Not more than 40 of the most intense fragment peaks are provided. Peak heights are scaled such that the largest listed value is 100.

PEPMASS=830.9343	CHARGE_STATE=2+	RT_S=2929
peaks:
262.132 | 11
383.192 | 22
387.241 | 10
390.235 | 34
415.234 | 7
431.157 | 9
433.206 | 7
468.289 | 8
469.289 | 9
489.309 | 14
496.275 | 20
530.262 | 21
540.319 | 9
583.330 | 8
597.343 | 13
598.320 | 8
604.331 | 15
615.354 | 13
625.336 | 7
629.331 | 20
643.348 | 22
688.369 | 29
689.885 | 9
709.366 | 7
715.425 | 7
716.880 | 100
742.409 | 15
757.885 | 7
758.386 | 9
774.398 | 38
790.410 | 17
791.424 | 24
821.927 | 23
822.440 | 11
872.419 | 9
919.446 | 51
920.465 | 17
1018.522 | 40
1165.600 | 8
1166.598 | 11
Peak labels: 390.235 (y3), 489.309 (y4), 604.331 (y5), 790.410 (y6), 919.446 (y7), 1018.522 (y8), 1165.600 (y9), 688.369 (y11++), 716.880 (y12++), 774.398 (y13++), 383.192 (b4), 496.275 (b5), 643.348 (b6), 742.409 (b7), 757.885 (b13++), 625.336 (b6-H2O), 615.354 (a6), 821.927 (prec-H2O++), 415.234 (GPLF internal), 431.157 (EWD internal), 758.386 (b13++ isotope), 1166.598 (y9 isotope)
Peptide: LDGPLFVEWDVKDK
ID confidence: 99%
Molecular formula: C78H117N17O23; Calculated mass: 1659.8508 Da; Error: +1.9 ppm; Source protein: Lipoprotein (E1J06_13170, A0AAX2R576); Order not shown by the fragments: K12-D13

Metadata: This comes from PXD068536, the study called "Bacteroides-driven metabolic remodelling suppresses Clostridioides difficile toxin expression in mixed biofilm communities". The sample comes from Phocaeicola dorei CL02T00C15. Conditions of this sample: strain: CL02T00C15; medium: SAB+ broth. The peptides result from digestion with trypsin. Instrument: timsTOF Pro.